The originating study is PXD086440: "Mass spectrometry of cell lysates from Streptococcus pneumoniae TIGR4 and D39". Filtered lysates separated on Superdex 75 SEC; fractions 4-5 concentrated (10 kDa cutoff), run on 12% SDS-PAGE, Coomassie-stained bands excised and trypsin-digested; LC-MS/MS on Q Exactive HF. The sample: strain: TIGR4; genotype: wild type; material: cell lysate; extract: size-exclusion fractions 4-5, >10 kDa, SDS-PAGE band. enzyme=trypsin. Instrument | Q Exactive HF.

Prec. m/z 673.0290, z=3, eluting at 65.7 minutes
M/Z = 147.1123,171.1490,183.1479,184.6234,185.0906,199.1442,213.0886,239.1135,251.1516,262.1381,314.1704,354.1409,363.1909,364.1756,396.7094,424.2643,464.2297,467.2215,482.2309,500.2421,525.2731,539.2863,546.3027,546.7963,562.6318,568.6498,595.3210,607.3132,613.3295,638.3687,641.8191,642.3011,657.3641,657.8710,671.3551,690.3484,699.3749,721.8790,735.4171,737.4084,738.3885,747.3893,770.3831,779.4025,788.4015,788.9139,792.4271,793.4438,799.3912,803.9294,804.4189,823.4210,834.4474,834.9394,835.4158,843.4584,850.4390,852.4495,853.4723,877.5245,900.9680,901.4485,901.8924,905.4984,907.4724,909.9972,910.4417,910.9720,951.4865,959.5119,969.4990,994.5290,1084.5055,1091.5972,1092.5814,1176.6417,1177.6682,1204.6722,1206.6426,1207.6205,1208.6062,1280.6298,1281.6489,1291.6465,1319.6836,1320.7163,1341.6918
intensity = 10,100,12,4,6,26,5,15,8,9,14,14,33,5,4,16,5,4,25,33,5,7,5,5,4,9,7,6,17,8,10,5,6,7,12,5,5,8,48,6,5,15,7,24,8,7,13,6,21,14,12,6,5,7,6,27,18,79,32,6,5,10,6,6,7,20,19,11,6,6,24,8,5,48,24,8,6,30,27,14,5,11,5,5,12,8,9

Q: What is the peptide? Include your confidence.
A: VVDPLGRPVDGLGEIHTDK
Match confidence: 99%

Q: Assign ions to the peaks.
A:
171.1490 → a2
852.4495 → y16(2+)
363.1909 → y3
500.2421 → y4
843.4584 → y16-H2O(2+)
199.1442 → b2
482.2309 → y4-H2O
969.4990 → y9
799.3912 → y7
613.3295 → y5
424.2643 → internal PLGR
747.3893 → y14(2+)
239.1135 → internal HT
314.1704 → b3
803.9294 → y15(2+)
354.1409 → internal HTD
1280.6298 → y12
901.4485 → y17-NH3(2+)
147.1123 → y1
262.1381 → y2
638.3687 → b13(2+)
251.1516 → internal IH
595.3210 → y5-H2O
185.0906 → internal DP-CO
959.5119 → y18(2+)
951.4865 → y9-H2O
213.0886 → internal DP
738.3885 → y14-H2O(2+)
1084.5055 → y10
900.9680 → y17-H2O(2+)
467.2215 → internal IHTD

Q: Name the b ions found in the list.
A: b2, b3 and b13.